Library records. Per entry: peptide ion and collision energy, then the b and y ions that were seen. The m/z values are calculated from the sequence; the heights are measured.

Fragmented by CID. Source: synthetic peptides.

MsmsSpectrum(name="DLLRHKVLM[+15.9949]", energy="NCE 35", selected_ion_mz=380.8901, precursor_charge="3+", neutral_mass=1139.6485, MZ=[166.053, 249.655, 279.137, 318.185, 322.183, 342.202, 431.767, 488.309, 498.303, 506.301, 635.362, 643.360], rel_int=[55, 5, 20, 35, 95, 10, 70, 100, 95, 50, 15, 35], ann=["y1", "b4 2+", "y2", "b5 2+", "y5 2+", "b3", "b7 2+", "b8 2+", "b4", "y4", "b5", "y5"])

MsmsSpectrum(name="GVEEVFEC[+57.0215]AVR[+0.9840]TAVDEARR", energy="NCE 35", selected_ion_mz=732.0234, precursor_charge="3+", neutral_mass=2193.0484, MZ=[286.140, 373.201, 408.720, 415.182, 459.244, 514.251, 531.300, 537.786, 587.320, 622.839, 639.295, 646.327, 661.319, 689.819, 702.854, 725.338, 745.395, 767.376, 774.872, 790.362, 832.385, 840.910, 890.444, 917.480, 932.425, 950.392, 954.965, 1010.476, 1019.487, 1021.430, 1120.498, 1173.633, 1244.671], rel_int=[3, 3, 1, 7, 5, 16, 3, 5, 4, 5, 2, 4, 10, 22, 26, 4, 3, 34, 2, 5, 16, 100, 30, 3, 3, 2, 33, 8, 35, 2, 2, 1, 1], ann=["b3", "y6 2+", "y7 2+", "b4", "y8 2+", "b5", "y4", "y9 2+", "y10 2+", "y11 2+", "b11 2+", "y5", "b6", "b12 2+", "y12 2+", "b13 2+", "y6", "y13 2+", "b14 2+", "b7", "b15 2+", "y14 2+", "y15 2+", "y8", "b17 2+", "b8", "y16 2+", "b18 2+", "y17 2+", "b9", "b10", "y10", "y11"])

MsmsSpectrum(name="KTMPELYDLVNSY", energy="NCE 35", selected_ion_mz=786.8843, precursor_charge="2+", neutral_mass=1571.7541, MZ=[269.113, 361.190, 383.156, 482.225, 546.276, 587.286, 595.309, 652.831, 696.347, 700.370, 710.336, 863.433, 873.399, 978.460, 986.483, 1091.544, 1115.526, 1190.613, 1212.578, 1304.656, 1343.619, 1391.688], rel_int=[10, 11, 20, 6, 3, 12, 11, 5, 48, 34, 20, 57, 23, 19, 7, 32, 1, 100, 30, 29, 3, 2], ann=["y2", "b3", "y3", "y4", "b9 2+", "b5", "y5", "b11 2+", "b12 2+", "b6", "y6", "b7", "y7", "b8", "y8", "b9", "y9", "b10", "y10", "b11", "y11", "b12"])

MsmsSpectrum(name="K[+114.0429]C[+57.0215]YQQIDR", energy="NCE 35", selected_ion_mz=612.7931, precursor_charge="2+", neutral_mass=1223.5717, MZ=[175.119, 290.146, 403.176, 491.724, 531.289, 566.239, 659.347, 694.298, 822.410, 935.440, 982.441, 1050.467], rel_int=[4, 20, 43, 1, 34, 18, 30, 11, 100, 15, 21, 15], ann=["y1", "y2", "b2", "y7 2+", "y4", "b3", "y5", "b4", "y6", "b6", "y7", "b7"])

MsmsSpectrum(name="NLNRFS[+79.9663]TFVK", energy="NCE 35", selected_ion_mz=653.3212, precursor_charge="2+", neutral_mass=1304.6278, MZ=[228.134, 246.181, 342.177, 393.250, 406.676, 457.200, 482.736, 494.297, 498.278, 530.734, 539.758, 580.268, 596.300, 645.347, 661.296, 808.364, 812.345, 913.393, 964.465, 1060.461, 1078.508, 1159.530], rel_int=[2, 7, 2, 6, 2, 1, 2, 27, 12, 17, 15, 4, 100, 99, 4, 5, 4, 3, 3, 6, 3, 22], ann=["b2", "y2", "b3", "y3", "b6 2+", "b7 2+", "y7 2+", "y4", "b4", "b8 2+", "y8 2+", "b9 2+", "y9 2+", "b5", "y5", "y6", "b6", "b7", "y7", "b8", "y8", "b9"])

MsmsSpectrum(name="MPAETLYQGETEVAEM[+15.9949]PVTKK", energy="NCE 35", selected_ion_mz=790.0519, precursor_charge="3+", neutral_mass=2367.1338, MZ=[300.138, 376.255, 429.180, 460.250, 509.784, 530.228, 572.377, 624.829, 643.312, 689.350, 717.861, 719.412, 781.890, 806.375, 848.455, 863.422, 919.492, 934.434, 970.488, 991.455, 1018.560, 1035.009, 1070.528, 1111.521, 1119.054, 1120.498, 1147.603, 1221.546, 1248.650, 1350.588, 1434.714, 1449.657], rel_int=[7, 2, 9, 4, 5, 7, 15, 5, 13, 2, 11, 15, 18, 5, 13, 95, 53, 11, 84, 4, 11, 51, 100, 4, 76, 33, 4, 2, 4, 7, 4, 4], ann=["b3", "y3", "b4", "y8 2+", "y9 2+", "b5", "y5", "y11 2+", "b6", "y12 2+", "y13 2+", "y6", "y14 2+", "b7", "y7", "y15 2+", "y8", "b8", "y17 2+", "b9", "y9", "y18 2+", "y19 2+", "b20 2+", "y20 2+", "b10", "y10", "b11", "y11", "b12", "y13", "b13"])

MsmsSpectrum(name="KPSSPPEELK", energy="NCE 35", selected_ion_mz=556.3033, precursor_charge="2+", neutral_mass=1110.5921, MZ=[226.155, 260.197, 313.187, 356.697, 389.239, 400.219, 426.709, 483.251, 492.256, 497.272, 518.282, 615.335, 712.388, 723.367, 799.420, 852.410, 886.452, 965.494, 983.504], rel_int=[27, 50, 4, 7, 9, 11, 2, 10, 100, 3, 3, 9, 51, 15, 42, 73, 65, 34, 98], ann=["b2", "y2", "b3", "y6 2+", "y3", "b4", "b8 2+", "b9 2+", "y9 2+", "b5", "y4", "y5", "y6", "b7", "y7", "b8", "y8", "b9", "y9"])